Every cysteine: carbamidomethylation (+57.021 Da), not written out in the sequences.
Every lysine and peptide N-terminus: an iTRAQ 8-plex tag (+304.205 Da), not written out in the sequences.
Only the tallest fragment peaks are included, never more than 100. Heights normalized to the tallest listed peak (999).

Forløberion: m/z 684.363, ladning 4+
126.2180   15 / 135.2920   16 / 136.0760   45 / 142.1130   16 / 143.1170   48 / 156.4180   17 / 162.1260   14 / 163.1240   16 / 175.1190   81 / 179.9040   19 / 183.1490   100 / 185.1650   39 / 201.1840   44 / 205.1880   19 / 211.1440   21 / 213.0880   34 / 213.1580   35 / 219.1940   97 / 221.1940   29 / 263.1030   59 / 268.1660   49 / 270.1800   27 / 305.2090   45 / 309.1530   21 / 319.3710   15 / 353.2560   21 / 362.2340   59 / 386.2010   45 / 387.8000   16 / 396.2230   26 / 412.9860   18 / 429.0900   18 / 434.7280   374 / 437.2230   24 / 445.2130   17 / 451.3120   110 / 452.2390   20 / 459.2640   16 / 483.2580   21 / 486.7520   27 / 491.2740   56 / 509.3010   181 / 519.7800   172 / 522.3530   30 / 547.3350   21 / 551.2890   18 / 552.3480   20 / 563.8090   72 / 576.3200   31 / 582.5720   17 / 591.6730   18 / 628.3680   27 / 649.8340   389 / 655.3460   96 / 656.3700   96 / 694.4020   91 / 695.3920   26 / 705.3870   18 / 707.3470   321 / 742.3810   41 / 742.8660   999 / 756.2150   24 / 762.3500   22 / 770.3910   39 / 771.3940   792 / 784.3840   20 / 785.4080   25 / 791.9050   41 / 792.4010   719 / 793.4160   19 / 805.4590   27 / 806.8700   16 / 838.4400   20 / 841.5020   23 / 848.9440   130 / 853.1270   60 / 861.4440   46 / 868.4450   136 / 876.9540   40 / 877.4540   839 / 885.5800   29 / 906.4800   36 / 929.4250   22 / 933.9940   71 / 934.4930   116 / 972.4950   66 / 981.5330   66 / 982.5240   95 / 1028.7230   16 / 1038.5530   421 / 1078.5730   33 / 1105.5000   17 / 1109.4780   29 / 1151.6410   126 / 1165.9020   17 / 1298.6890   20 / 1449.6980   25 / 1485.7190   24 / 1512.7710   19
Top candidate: GFFDPLGLVADGDQEKFDR
Probability: 0.99
Theoretical neutral mass: 2733.4224 Da; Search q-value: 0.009; Neutral mass: 2733.423 Da; Cleavage: one end was not made by the enzyme
Assigned peaks:
175.1190: y1
563.8090: y6²⁺
649.8340: y8²⁺
707.3470: y9²⁺
742.8660: y10²⁺
792.4010: y11²⁺
848.9440: y12²⁺
877.4540: y13²⁺
933.9940: y14²⁺
982.5240: y15²⁺
655.3460: y15³⁺
362.2340: b1
509.3010: b2
656.3700: b3
771.3940: b4
868.4450: b5
981.5330: b6
1038.5530: b7
1151.6410: b8
628.3680: a3
183.1490: int. PL-CO
185.1650: int. LV-CO
211.1440: int. PL
213.0880: int. DP
213.1580: int. LV
263.1030: int. FD
268.1660: int. PLG
270.1800: int. GLV
934.4930: y14²⁺ M+1

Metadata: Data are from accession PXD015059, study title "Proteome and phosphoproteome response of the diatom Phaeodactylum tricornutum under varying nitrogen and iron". Sample: Phaeodactylum tricornutum. Sample conditions: material: cells. Proteolysis was carried out with trypsin. Mass spectrometer used: LTQ Orbitrap Velos.